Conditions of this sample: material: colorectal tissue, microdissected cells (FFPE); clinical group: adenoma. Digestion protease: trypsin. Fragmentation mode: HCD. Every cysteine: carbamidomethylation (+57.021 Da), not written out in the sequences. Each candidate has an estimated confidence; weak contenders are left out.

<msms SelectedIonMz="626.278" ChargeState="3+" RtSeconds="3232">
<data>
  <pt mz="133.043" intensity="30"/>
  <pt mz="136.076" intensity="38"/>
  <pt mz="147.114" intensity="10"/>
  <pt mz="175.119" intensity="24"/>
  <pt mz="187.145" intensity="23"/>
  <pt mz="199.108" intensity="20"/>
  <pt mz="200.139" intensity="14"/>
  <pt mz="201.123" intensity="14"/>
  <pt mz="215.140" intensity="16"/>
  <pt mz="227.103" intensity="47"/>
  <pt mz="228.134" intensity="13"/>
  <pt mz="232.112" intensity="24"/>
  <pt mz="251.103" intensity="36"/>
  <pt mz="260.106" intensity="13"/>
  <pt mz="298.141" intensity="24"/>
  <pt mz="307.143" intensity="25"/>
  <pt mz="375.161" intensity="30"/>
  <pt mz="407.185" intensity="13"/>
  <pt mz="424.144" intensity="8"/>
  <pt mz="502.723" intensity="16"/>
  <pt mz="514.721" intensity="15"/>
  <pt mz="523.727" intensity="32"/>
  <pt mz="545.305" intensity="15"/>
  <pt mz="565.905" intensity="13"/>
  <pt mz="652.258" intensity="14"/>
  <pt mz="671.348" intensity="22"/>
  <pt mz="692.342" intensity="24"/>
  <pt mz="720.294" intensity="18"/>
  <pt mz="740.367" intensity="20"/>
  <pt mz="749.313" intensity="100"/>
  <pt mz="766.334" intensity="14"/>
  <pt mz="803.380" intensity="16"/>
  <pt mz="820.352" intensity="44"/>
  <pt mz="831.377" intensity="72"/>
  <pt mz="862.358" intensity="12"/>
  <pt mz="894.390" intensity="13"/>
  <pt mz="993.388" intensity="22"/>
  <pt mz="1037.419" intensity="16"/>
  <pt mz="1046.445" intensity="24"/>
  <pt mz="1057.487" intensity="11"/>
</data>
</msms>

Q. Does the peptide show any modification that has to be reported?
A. The answer is no.

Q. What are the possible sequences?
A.
#1 NLREGTCPEAPTDECK (0.99)

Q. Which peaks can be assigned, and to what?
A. 133.043 -> imm C(cam), 147.114 -> y1, 199.108 -> int PT, 200.139 -> a2, 227.103 -> int PE, 228.134 -> b2, 298.141 -> int PEA, 307.143 -> y2, 375.161 -> y6 2+, 407.185 -> b7-H2O 2+, 514.721 -> y9-H2O 2+, 523.727 -> y9 2+, 652.258 -> y5, 671.348 -> b6, 749.313 -> y6, 803.380 -> a7, 820.352 -> y7, 831.377 -> b7, 1046.445 -> y9

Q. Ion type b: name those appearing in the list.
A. b2, b6 and b7.

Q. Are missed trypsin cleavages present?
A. The chain stayed uncut after R3, which makes 1.